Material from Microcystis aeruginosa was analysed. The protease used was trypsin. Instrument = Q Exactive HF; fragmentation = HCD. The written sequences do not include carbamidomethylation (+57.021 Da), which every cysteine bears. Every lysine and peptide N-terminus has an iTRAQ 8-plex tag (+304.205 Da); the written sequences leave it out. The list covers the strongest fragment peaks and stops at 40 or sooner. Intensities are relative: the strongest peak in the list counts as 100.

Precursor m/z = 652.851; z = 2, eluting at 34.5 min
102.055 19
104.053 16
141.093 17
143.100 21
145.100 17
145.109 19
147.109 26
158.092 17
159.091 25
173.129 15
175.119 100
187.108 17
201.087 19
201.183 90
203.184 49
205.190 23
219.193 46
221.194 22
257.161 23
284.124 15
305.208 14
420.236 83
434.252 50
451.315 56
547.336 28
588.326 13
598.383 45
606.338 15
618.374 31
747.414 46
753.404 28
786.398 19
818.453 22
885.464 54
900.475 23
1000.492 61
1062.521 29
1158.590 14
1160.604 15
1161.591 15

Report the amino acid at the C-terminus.
R, arginine.

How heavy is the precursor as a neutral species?
Mass (neutral) 1303.687 Da, computed as (m/z − 1.00728) × 2.

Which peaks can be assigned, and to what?
175.119 is y1, 786.398 is y6, 885.464 is y7, 420.236 is b1, 606.338 is b3, 753.404 is b4, 900.475 is b5, 158.092 is y1-NH3, 257.161 is y2-NH3, 588.326 is b3-H2O, 104.053 is imm. M

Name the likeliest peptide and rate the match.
{"DVSFFMVR": "very strong, 99%"}